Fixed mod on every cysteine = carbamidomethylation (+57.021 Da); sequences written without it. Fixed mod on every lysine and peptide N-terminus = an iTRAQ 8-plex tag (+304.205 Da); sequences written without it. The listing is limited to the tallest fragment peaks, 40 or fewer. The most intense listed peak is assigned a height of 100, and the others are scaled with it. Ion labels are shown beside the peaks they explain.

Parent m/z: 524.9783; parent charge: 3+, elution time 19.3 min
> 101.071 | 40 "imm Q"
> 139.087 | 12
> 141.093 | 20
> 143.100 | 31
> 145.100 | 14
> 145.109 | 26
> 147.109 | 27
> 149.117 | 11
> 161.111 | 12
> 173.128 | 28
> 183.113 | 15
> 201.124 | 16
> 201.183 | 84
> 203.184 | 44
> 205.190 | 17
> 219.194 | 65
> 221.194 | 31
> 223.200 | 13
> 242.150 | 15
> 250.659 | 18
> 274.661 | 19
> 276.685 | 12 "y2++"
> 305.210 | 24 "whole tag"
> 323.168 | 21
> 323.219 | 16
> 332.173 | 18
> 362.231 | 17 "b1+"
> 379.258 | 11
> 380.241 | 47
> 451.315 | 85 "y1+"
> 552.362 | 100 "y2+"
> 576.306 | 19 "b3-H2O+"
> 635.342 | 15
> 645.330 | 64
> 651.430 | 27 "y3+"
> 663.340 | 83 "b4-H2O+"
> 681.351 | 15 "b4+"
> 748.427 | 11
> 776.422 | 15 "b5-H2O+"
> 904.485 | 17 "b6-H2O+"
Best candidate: GTMSLQVTK [confident]
Formula: C54[13C]14H121N17[15N]2O20S; Error: -2.3 ppm; Intensity explained: 39%; Source protein: Photosystem II extrinsic protein O (psbO, B0JTE4); Protein positions: 225-233

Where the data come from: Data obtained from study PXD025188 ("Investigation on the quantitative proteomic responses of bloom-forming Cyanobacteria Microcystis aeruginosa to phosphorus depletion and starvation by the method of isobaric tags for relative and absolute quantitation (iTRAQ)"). The sample is from Microcystis aeruginosa. The study asks how phosphorus limitation changes the proteome of the bloom-forming cyanobacterium Microcystis aeruginosa FACHB-905 and its microcystin production. Cultures were grown for 7 days at 5.4, 0.054 or 0 mg/L phosphorus, and biological replicates were combined in one 8-plex iTRAQ experiment. The runs are the 15 SCX fractions of that single labelled mixture. Sample details: strain: FACHB-905; material: cells; medium: BG-11 with varied phosphorus; time: 7 days; mixed conditions: phosphorus 5.4 mg/L (2 replicates), 0.054 mg/L (3 replicates), 0 mg/L (3 replicates); fraction: SCX fraction 7. Protease for the digest: trypsin. The measurements used Q Exactive HF as the mass spectrometer and HCD for fragmentation.